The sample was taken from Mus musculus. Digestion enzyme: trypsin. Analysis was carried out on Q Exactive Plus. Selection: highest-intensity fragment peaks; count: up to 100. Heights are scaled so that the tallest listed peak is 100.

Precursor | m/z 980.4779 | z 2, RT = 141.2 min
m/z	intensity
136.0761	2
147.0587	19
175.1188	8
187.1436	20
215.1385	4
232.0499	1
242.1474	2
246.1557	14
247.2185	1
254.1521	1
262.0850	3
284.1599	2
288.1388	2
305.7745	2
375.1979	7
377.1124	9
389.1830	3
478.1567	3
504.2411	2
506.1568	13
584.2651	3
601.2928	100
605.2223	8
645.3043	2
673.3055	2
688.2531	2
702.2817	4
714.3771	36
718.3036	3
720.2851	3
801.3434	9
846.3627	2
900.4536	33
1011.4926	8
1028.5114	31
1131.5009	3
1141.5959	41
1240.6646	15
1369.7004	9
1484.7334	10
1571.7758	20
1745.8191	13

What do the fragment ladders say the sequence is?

The precursor has m/z 980.4779 and charge 2+, which gives a neutral mass of 1958.941 Da.

y ladder from the C-terminus, baseline water + proton = 19.018:
y1 175.1188: +156.1010 = R
y2 246.1557: +71.0369 = A
y3 375.1979: +129.0422 = E
y4 504.2411: +129.0432 = E
y5 601.2928: +97.0517 = P
y6 714.3771: +113.0843 = L/I
y7 900.4536: +186.0765 = W
y8 1028.5114: +128.0578 = Q
y9 1141.5959: +113.0845 = L/I
y10 1240.6646: +99.0687 = V
y11 1369.7004: +129.0358 = E
y12 1484.7334: +115.0330 = D
y13 1571.7758: +87.0424 = S
y ion 1745.8191: +174.0433 = an unread stretch
Step from the last y ion to MH+: 214.13 = a gap that could be L/I + T

The b series is read from the N-terminus and starts from a proton (1.007):
b2 215.1385: +214.1312 = a gap that could be L/I + T
b ion 389.1830: +174.0445 = maybe S + S
b ion 720.2851: +331.1021 = an unread stretch

Result: [214.1312][174.0445]SDEVLQWLPEEAR, incomplete where a mass is shown. L is written for L/I.

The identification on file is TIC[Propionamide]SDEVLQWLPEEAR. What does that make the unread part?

TI weighs 214.132, for the gap of 214.1312.
C[Propionamide] weighs 174.046, for the gap of 174.0445.
The whole peptide comes to 1958.941 Da, against 1958.941 measured.

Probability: 90%
Explained peaks: y(1)+ = 175.1188, y(2)+ = 246.1557, y(3)+ = 375.1979, y(4)+ = 504.2411, y(5)+ = 601.2928, y(6)+ = 714.3771, y(7)+ = 900.4536, y(8)+ = 1028.5114, y(9)+ = 1141.5959, y(10)+ = 1240.6646, y(11)+ = 1369.7004, y(12)+ = 1484.7334, y(13)+ = 1571.7758, y(14)+ = 1745.8191, b(2)+ = 215.1385, b(3)+ = 389.1830, b(6)+ = 720.2851, y(5)-NH3+ = 584.2651, y(8)-NH3+ = 1011.4926, b(6)-H2O+ = 702.2817, b(7)-H2O+ = 801.3434, a(2)+ = 187.1436, internal-LQ = 242.1474, internal-C[Propionamide]S = 262.0850, internal-IC[Propionamide] = 288.1388, internal-C[Propionamide]SD = 377.1124, internal-C[Propionamide]SDE = 506.1568